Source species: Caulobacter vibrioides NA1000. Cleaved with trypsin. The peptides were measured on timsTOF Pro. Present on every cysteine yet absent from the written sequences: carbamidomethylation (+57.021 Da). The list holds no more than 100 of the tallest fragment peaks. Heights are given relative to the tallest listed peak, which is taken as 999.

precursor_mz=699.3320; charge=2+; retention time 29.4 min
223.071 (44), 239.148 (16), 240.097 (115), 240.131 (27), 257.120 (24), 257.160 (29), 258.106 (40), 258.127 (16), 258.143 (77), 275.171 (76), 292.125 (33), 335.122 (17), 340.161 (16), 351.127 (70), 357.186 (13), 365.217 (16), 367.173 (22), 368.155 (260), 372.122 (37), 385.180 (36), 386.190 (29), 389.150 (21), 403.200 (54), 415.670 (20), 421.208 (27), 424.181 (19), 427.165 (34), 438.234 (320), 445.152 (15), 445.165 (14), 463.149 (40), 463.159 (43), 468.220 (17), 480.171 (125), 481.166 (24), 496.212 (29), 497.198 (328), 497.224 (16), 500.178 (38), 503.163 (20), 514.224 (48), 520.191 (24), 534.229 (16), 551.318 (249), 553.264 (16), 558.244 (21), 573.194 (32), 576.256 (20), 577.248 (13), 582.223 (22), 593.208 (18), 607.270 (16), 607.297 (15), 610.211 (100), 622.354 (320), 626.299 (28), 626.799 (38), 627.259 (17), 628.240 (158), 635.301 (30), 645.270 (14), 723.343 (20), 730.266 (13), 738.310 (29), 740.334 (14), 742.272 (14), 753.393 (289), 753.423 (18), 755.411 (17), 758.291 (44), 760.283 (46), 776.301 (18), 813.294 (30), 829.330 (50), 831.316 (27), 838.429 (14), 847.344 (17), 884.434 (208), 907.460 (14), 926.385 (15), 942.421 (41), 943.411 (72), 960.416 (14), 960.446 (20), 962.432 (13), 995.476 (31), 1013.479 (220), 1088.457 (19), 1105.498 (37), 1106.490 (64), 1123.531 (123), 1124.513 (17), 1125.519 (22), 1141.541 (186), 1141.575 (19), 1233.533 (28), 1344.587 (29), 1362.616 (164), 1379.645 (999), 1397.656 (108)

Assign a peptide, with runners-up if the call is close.
1) QQQEMMALYQK [0.99]

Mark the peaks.
497.198 -> b4-NH3, 438.234 -> y3, 622.354 -> y5, 753.393 -> y6, 368.155 -> b3-NH3, 551.318 -> y4, 1013.479 -> y8, 884.434 -> y7, 1141.541 -> y9, 628.240 -> b5-NH3, 1123.531 -> y9-H2O, 240.097 -> b2-NH3, 1397.656 -> prec, 258.143 -> y2-NH3, 275.171 -> y2, 943.411 -> b8-NH3, 829.330 -> b7-H2O, 514.224 -> b4, 758.291 -> b6-H2O, 942.421 -> b8-H2O, 258.106 -> internal-QE, 626.799 -> y10-H2O 2+ iso1, 385.180 -> b3, 995.476 -> y8-H2O, 635.301 -> y10 2+, 496.212 -> b4-H2O, 257.160 -> y2-H2O, 626.299 -> y10-H2O 2+, 1233.533 -> b10-H2O, 421.208 -> y3-NH3, 520.191 -> internal-QEMM, 257.120 -> b2, 1125.519 -> y9-NH3 iso1, 367.173 -> b3-H2O, 389.150 -> internal-QEM, 776.301 -> b6, 627.259 -> b5-H2O, 1124.513 -> y9-NH3, 847.344 -> b7, 645.270 -> b5, 960.416 -> b8, 357.186 -> a3

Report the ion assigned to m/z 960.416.
Peak m/z 960.416 -> b8: the first 8 residues (QQQEMMAL), charge 1+.

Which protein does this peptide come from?
Membrane protein insertase YidC (yidC, B8H1E8), residues 438 to 448.